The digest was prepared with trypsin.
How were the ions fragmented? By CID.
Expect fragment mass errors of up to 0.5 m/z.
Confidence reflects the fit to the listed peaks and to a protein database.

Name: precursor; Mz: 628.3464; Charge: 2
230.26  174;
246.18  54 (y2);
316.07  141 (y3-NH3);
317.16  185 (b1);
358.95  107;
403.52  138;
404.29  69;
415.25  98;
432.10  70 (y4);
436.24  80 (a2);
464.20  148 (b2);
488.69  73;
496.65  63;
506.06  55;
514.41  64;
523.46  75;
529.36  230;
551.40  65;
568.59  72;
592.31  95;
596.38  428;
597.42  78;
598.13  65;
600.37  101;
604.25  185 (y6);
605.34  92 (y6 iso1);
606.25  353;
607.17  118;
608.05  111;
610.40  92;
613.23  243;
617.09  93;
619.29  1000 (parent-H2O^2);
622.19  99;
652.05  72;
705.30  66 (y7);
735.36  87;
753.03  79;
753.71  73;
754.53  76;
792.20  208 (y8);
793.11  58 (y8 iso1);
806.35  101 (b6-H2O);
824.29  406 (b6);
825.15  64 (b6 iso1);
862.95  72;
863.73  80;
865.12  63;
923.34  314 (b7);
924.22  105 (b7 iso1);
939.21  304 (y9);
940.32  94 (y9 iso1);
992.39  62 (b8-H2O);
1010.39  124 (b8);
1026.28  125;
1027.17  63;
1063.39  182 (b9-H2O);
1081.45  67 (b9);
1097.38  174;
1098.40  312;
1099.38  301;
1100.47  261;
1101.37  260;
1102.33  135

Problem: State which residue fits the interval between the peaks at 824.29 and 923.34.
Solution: The distance between the peaks is 99.05, which fits the residue mass of valine (V), 99.07.

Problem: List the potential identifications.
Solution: [TMT6plex]-SFSTTAVSAR (confident, 99%)

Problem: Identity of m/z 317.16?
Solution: m/z 317.16 is due to b1, that is, the first residue (S), charge 1+.